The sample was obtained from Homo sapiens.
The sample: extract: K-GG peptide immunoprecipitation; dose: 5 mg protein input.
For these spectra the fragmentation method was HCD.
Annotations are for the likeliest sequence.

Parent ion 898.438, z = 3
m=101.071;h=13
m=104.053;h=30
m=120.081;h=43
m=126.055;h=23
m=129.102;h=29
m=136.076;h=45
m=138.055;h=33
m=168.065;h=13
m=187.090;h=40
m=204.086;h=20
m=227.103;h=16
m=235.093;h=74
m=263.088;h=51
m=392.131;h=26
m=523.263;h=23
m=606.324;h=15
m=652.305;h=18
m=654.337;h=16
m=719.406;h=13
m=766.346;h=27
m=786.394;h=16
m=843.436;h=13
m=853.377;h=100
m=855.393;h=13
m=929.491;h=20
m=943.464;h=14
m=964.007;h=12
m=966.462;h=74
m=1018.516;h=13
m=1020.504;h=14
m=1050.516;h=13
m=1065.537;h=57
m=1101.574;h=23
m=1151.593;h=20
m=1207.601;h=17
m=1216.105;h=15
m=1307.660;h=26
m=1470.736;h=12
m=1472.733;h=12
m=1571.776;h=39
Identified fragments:
y6	766.346
y11	1307.660
y11^2+	654.337
y12 +Y	1470.736
y13 +T	1571.776
y13^2+	786.394
y19^2+	1151.593
y20^2+ +E	1216.105
b2 +MM	263.088
b3 +E	392.131
y20-17^2+	1207.601
b17-17^2+	1020.504
a2	235.093
Imm-Q	101.071
Imm-M	104.053
Imm-F	120.081
Imm-Y	136.076
ID: MMETFQQLITYKVISNEFNSRN
P(correct): 85%
Modified residues: none
Elemental formula: C118H185N31O37S2
Calculated monoisotopic mass: 2692.2989 Da
Backbone bonds with an ion: 6 of 21
Species: Homo sapiens
Neutral mass: 2692.292 Da